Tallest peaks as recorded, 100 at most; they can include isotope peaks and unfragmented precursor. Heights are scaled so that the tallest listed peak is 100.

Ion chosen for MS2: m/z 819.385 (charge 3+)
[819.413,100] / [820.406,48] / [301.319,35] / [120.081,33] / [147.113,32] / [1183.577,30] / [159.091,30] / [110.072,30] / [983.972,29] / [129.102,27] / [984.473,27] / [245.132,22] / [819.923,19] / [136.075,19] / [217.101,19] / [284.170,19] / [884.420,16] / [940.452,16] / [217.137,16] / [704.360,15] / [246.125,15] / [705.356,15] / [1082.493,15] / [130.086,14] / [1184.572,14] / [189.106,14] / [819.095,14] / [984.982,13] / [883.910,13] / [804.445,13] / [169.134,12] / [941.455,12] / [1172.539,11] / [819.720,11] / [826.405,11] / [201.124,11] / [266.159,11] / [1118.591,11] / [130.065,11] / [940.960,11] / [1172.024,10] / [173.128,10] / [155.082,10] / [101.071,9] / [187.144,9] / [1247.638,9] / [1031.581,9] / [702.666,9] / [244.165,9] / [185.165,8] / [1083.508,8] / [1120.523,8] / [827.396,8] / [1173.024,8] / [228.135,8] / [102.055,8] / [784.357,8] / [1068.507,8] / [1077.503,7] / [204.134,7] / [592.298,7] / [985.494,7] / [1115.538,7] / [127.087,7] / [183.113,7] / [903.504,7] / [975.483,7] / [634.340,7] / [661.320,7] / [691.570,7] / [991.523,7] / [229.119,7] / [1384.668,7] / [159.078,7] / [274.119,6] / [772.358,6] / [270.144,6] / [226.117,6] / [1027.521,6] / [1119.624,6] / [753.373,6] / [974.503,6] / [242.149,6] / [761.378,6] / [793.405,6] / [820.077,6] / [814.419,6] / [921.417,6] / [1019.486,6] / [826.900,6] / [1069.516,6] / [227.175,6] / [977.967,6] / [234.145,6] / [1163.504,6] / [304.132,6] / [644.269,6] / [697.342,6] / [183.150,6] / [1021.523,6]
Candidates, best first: {"ICSWSLDMLSHPQDSMELVHK": "99%"}
Share of listed intensity explained: 36%
Taxon: Mus musculus
Observed mass: 2455.133 Da
Peak annotations: 101.071 (imm(Q)), 102.055 (imm(E)), 110.072 (imm(H)), 129.102 (y1-18), 130.086 (y1-17), 147.113 (y1), 159.091 (imm(W)), 189.106 (a2), 217.101 (b2), 266.159 (y2-18), 284.170 (y2), 304.132 (b3), 592.298 (y10^2), 826.405 (y14^2), 826.900 (y14^2+i), 827.396 (y14^2+2i), 883.910 (y15^2), 940.452 (y16^2), 940.960 (y16^2+i), 941.455 (y16^2+2i), 983.972 (y17^2), 984.473 (y17^2+i), 984.982 (y17^2+2i), 1068.507 (y9-18), 1069.516 (y9-18+i), 1120.523 (y19^2), 1163.504 (y20-17^2), 1172.024 (y20^2), 1183.577 (y10), 1184.572 (y10+i)

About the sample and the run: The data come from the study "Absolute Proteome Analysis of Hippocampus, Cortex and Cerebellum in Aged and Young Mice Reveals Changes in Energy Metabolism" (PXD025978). The biological source of the sample is Mus musculus. Label-free total protein approach proteomics comparing young (1 month) and aged (22 month) mouse brains. Hippocampus, frontal cortex and cerebellum from five animals per age group were analysed to assess age-related changes in energy metabolism and neurotransmission proteins. Conditions of this sample: strain: C57BL/10J; extract: SDS lysate, MED FASP LysC and trypsin digest. Cleaved with trypsin. Fragmentation was carried out by HCD, with Q Exactive HF as the instrument.